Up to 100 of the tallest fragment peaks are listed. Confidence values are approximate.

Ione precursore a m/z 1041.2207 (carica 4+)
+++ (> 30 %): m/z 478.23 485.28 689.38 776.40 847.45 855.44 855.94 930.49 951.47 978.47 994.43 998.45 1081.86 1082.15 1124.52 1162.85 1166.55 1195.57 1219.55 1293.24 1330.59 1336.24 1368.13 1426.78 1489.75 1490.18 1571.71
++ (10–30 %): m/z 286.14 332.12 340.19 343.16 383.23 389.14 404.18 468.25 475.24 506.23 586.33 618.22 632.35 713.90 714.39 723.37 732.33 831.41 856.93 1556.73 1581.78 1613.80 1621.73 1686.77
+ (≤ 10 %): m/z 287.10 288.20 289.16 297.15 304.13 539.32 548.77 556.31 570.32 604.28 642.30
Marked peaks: 289.16 is y2, 475.24 is y3, 604.28 is y4, 732.33 is y5, 831.41 is y6, 548.77 is y8(2+), 1621.73 is y24(2+), 1219.55 is y28(3+), 286.14 is b3, 343.16 is b4, 506.23 is b5, 478.23 is a5
Best hit: GVEGYGNDQTYFEEIKQFYYRDEFSHQVQEWNR
Reliability: probable, 90%
Molecular formula: C188H257N49O60; Calculated mass: 4160.8565 Da; Explained intensity: 16%; Bond coverage: 10 of 32; Protein match: Transcription elongation factor SPT6 (Supt6h, Q62383); Organism: Mus musculus

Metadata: Sample organism: Mus musculus. Experimental condition: material: nuclear extract; extract: GFP-trap immunoprecipitate. Peptides were produced with trypsin as the protease. Peptides were fragmented with HCD and the spectra were recorded on Q Exactive HF-X.